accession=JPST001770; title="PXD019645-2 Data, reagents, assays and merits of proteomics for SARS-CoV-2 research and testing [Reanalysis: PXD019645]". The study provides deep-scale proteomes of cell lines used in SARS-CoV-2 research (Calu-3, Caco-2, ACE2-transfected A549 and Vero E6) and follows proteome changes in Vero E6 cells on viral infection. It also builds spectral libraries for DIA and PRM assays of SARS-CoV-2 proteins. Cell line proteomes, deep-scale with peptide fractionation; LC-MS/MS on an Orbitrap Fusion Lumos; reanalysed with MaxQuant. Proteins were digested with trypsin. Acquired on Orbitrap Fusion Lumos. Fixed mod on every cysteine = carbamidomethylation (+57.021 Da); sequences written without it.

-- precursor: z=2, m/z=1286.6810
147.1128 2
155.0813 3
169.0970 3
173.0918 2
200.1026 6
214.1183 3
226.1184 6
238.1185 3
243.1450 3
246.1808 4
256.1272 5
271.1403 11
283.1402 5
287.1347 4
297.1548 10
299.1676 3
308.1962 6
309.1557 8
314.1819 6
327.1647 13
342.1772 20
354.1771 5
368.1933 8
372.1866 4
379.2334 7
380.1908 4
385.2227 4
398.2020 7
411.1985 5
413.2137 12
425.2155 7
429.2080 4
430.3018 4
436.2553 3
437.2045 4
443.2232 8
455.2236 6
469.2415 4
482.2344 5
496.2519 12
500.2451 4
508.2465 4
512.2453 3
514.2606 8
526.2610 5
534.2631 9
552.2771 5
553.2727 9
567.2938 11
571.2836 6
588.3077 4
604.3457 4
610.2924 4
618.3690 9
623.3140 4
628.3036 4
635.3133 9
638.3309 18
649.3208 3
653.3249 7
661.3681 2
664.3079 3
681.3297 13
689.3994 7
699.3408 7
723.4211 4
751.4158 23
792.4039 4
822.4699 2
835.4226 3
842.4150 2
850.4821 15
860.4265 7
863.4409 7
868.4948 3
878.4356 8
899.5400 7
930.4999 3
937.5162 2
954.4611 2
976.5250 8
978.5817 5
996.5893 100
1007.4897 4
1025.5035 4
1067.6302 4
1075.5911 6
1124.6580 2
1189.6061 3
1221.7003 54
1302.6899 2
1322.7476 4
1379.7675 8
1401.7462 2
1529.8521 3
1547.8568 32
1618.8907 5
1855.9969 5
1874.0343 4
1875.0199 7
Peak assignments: {"147.1128": "y(1)", "155.0813": "internal PG", "169.0970": "internal AP", "173.0918": "internal AT", "200.1026": "b(3)", "214.1183": "internal AAA", "226.1184": "internal QP", "238.1185": "internal PGT-H2O", "243.1450": "a(4)", "246.1808": "y(2)", "256.1272": "internal PGT", "271.1403": "b(4)", "283.1402": "internal GQP", "287.1347": "internal TGQ", "297.1548": "internal APAG", "308.1962": "internal PPL", "314.1819": "a(5)", "327.1647": "internal PGTA", "342.1772": "b(5)", "379.2334": "internal APPL", "413.2137": "b(6)", "430.3018": "y(4)", "436.2553": "internal PPLAG", "496.2519": "b(7)-H2O", "514.2606": "b(7)", "553.2727": "b(8)-H2O", "567.2938": "internal PPLAGM", "571.2836": "b(8)", "618.3690": "y(6)", "681.3297": "b(9)-H2O", "689.3994": "y(7)", "699.3408": "b(9)", "899.5400": "y(9)", "937.5162": "y(21) 2+", "954.4611": "b(12)", "996.5893": "y(10)", "1007.4897": "b(13)-H2O", "1025.5035": "b(13)", "1067.6302": "y(11)", "1124.6580": "y(12)", "1221.7003": "y(13)", "1322.7476": "y(14)", "1379.7675": "y(15)", "1529.8521": "y(17)-H2O", "1547.8568": "y(17)", "1618.8907": "y(18)", "1855.9969": "y(21)-H2O", "1874.0343": "y(21)"}
Plausible peptides:
1. GAAAAATGQPGTAPAGTPGAPPLAGMAIVK (very strong)
Molecular formula: C112H186N32O35S
Calculated monoisotopic mass: 2571.3479 Da
Mass error: -0.2 ppm
Cleavages seen: 21 of 29
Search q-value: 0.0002
Precursor neutral mass: 2571.347 Da
Residues whose order the peaks leave open: G1-A3, P10-T12, P14-A15, P22-L23, G25-M26, A27-I28